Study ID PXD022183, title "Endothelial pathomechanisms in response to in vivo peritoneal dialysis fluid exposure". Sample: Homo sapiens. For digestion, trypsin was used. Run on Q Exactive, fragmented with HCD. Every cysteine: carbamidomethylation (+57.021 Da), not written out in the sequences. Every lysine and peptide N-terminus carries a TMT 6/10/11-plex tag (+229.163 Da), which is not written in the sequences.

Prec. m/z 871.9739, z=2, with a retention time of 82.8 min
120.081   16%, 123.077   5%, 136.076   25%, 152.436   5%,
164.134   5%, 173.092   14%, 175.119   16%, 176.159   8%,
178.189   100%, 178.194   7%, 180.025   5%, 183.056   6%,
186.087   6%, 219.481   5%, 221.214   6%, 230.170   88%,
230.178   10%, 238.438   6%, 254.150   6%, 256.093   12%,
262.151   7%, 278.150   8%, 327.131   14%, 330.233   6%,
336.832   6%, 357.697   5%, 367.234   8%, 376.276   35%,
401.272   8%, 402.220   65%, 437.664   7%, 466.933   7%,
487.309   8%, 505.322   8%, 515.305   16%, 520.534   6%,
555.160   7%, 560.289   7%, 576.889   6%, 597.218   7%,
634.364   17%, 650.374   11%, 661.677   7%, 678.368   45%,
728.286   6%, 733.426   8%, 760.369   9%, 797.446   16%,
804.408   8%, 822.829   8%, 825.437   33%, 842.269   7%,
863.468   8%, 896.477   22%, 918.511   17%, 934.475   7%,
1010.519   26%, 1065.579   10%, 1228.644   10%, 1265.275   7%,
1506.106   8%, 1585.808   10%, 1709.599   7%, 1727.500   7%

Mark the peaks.
376.28 y1, 505.32 y2, 634.36 y3, 733.43 y4, 918.51 y6, 1065.58 y7, 1228.64 y8, 402.22 b2, 515.31 b3, 678.37 b4, 825.44 b5, 896.48 b6, 1010.52 b7, 487.31 a3, 650.37 a4, 797.45 a5, 863.47 prec-NH3++, 186.09 internal-AN, 120.08 imm F, 136.08 imm Y, 230.17 cleaved tag

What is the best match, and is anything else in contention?
GDLYFANVEEK - 0.99

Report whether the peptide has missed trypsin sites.
No missed sites.

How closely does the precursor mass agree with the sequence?
By calculation the m/z is 871.9719, which means an error of +2.3 ppm.

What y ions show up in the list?
y1, y2, y3, y4, y6, y7 and y8.

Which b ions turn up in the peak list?
b2, b3, b4, b5, b6 and b7.